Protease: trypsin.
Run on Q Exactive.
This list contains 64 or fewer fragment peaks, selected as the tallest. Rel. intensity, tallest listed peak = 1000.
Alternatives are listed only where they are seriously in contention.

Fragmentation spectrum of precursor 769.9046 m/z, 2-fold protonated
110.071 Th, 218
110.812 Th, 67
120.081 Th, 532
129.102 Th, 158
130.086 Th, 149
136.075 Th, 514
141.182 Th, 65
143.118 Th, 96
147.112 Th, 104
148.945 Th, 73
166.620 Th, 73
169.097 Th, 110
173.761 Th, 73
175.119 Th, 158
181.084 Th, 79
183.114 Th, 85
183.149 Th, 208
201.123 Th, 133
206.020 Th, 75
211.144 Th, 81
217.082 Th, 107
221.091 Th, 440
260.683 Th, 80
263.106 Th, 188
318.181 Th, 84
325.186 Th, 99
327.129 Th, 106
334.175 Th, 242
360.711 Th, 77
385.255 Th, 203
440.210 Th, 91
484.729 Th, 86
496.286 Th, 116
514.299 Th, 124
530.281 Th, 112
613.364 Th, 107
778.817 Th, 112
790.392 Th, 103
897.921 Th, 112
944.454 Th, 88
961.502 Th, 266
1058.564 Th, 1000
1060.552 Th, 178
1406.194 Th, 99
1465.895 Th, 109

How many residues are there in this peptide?
Its length is 13 residues.

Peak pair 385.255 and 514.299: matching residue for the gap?
Between the peaks lies a gap of 129.044, matching glutamate (E), for which the residue mass is 129.043.

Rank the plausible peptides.
YGLFPANYVELRP, probability 0.99

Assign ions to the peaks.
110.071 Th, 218 n/a
110.812 Th, 67 n/a
120.081 Th, 532 imm(F)
129.102 Th, 158 n/a
130.086 Th, 149 n/a
136.075 Th, 514 imm(Y)
141.182 Th, 65 n/a
143.118 Th, 96 n/a
147.112 Th, 104 n/a
148.945 Th, 73 n/a
166.620 Th, 73 n/a
169.097 Th, 110 internal-PA
173.761 Th, 73 n/a
175.119 Th, 158 n/a
181.084 Th, 79 n/a
183.114 Th, 85 n/a
183.149 Th, 208 n/a
201.123 Th, 133 n/a
206.020 Th, 75 n/a
211.144 Th, 81 n/a
217.082 Th, 107 n/a
221.091 Th, 440 b2
260.683 Th, 80 n/a
263.106 Th, 188 n/a
318.181 Th, 84 internal-GLF
325.186 Th, 99 n/a
327.129 Th, 106 n/a
334.175 Th, 242 b3
360.711 Th, 77 n/a
385.255 Th, 203 y3
440.210 Th, 91 n/a
484.729 Th, 86 n/a
496.286 Th, 116 y4-H2O
514.299 Th, 124 y4
530.281 Th, 112 n/a
613.364 Th, 107 y5
778.817 Th, 112 n/a
790.392 Th, 103 n/a
897.921 Th, 112 n/a
944.454 Th, 88 n/a
961.502 Th, 266 y8
1058.564 Th, 1000 y9
1060.552 Th, 178 n/a
1406.194 Th, 99 n/a
1465.895 Th, 109 n/a

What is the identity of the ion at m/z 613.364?
The peak at m/z 613.364 is the ion y5, which here means the last 5 residues (VELRP), charge 1+.